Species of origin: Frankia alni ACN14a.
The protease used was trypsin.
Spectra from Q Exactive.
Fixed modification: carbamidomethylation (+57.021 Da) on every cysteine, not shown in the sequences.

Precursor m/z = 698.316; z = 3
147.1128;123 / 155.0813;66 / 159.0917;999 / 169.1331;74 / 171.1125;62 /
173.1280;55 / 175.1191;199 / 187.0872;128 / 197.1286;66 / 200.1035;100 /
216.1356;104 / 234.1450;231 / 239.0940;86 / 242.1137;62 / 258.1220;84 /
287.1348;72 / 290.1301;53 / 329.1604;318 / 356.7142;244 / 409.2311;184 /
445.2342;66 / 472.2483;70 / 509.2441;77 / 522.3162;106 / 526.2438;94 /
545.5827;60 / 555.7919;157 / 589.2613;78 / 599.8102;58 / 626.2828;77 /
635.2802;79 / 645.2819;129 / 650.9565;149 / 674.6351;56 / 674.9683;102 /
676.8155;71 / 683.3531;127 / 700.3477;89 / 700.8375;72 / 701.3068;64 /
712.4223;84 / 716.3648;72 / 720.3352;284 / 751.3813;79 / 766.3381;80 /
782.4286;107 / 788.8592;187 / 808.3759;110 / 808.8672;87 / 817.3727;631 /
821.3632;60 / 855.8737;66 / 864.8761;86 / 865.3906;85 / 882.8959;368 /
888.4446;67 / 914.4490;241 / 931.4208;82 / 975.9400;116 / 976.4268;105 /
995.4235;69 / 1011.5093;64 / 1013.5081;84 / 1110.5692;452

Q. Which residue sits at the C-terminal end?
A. K, that is, lysine.

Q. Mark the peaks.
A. y1 147.1128; y2 234.1450; y5 509.2441; y8 766.3381; y13++ 676.8155; y14++ 720.3352; y15++ 788.8592; y16++ 817.3727; y17++ 882.8959; y18++ 975.9400; y18+++ 650.9565; y19+++ 674.6351; b3 329.1604; b10++ 526.2438; b16++ 821.3632; b17++ 864.8761; y2-H2O 216.1356; y16-H2O++ 808.3759; y16-NH3++ 808.8672; b17-H2O++ 855.8737; internal AW 258.1220; immonium W 159.0917; y19+++ 13C 674.9683

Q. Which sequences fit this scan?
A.
- AAWMGHSGRPFEAGEGSMSK | 0.99